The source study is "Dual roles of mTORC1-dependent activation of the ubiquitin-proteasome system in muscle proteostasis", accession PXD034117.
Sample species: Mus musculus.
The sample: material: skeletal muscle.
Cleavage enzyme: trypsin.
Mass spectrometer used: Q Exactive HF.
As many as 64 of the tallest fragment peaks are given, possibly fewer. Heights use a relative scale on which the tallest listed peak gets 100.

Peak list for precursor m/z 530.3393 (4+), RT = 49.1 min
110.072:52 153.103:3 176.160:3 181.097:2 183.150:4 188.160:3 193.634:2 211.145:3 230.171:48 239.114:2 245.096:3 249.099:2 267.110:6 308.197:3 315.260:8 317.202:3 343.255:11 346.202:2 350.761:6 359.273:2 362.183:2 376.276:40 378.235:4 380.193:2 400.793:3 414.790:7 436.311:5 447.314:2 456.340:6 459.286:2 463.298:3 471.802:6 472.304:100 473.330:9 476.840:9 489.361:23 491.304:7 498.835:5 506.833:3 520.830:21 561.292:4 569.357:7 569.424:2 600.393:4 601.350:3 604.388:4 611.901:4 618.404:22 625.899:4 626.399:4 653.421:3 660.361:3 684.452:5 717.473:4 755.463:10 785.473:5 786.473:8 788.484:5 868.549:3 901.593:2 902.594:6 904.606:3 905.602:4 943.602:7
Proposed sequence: [+229.1629]-LK[+229.1629]QDPPIIHELK[+229.1629]
Match confidence: near certain
Modified residues: a TMT 6/10/11-plex tag on the N-terminus, a TMT 6/10/11-plex tag on K2 and a TMT 6/10/11-plex tag on K12 | Chemical formula: C90[13C]12H171N20[15N]3O24 | Monoisotopic mass: 2117.3181 Da | Precursor mass error: +4.7 ppm | Backbone bonds with an ion: 11 of 11 | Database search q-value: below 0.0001 | From protein: DnaJ homolog subfamily B member 4 (Dnajb4, Q9D832) | Location: 154-165 | Organism: Mus musculus | Neutral mass: 2117.328 Da
Annotation:
110.072 52 Imm-H
153.103 3 ?
176.160 3 ?
181.097 2 ?
183.150 4 int PI-CO
188.160 3 ?
193.634 2 ?
211.145 3 int PI
230.171 48 tag ion
239.114 2 int HE-CO
245.096 3 ?
249.099 2 int HE-H2O
267.110 6 int HE
308.197 3 int PPI
315.260 8 a1
317.202 3 ?
343.255 11 b1
346.202 2 ?
350.761 6 b2++
359.273 2 ?
362.183 2 int IHE-H2O
376.276 40 y1
378.235 4 y4++
380.193 2 int IHE
400.793 3 ?
414.790 7 b3++
436.311 5 ?
447.314 2 ?
456.340 6 ?
459.286 2 ?
463.298 3 b4-H2O++
471.802 6 ?
472.304 100 b4++
473.330 9 ?
476.840 9 ?
489.361 23 y2
491.304 7 ?
498.835 5 ?
506.833 3 ?
520.830 21 b5++
561.292 4 ?
569.357 7 b6++
569.424 2 ?
600.393 4 y3-H2O
601.350 3 int K[+229.1629]QD
604.388 4 ?
611.901 4 ?
618.404 22 y3
625.899 4 b7++
626.399 4 b7++ 13C
653.421 3 ?
660.361 3 ?
684.452 5 ?
717.473 4 ?
755.463 10 y4
785.473 5 ?
786.473 8 ?
788.484 5 ?
868.549 3 y5
901.593 2 ?
902.594 6 ?
904.606 3 ?
905.602 4 ?
943.602 7 b4